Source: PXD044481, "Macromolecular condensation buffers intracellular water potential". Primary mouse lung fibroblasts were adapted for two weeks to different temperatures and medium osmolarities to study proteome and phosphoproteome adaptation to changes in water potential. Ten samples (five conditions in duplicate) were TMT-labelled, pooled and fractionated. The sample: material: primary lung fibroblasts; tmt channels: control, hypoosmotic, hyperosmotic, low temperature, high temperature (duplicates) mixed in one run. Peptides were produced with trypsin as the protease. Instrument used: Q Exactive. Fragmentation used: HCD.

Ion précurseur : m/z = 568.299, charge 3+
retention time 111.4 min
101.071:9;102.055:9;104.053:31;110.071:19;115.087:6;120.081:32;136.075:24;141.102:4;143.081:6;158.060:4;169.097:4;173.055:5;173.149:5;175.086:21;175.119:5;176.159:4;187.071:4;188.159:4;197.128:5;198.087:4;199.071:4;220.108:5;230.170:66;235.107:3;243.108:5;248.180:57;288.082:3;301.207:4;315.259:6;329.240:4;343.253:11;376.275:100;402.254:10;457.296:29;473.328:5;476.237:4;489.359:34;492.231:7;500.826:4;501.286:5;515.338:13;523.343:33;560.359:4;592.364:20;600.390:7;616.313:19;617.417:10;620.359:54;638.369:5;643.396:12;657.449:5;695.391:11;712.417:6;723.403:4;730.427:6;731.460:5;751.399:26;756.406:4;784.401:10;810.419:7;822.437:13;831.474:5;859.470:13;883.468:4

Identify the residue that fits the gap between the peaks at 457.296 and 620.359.
The spacing of 163.063 matches tyrosine (Y), whose residue mass is 163.063.

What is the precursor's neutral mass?
Multiplying (m/z − 1.00728) by 3 gives a neutral mass of 1701.875 Da.

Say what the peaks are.
y1 376.28
y2 523.34
y3 638.37
y4 695.39
y5 810.42
b1 343.25
b2 457.30
b3 620.36
b4 751.40
b5 822.44
a1 315.26
a3 592.36
a4 723.40
int AA-CO 115.09
int AA 143.08
int DG 173.06
int AD 187.07
int DGD 288.08
imm(M) 104.05
imm(F) 120.08
imm(Y) 136.08
whole tag 230.17

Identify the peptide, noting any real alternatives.
(tmt)-INYMAADGDFK(tmt) [confident]

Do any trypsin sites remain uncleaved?
None present.

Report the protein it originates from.
Galectin-1 (Lgals1, P16045), residues 118 to 128.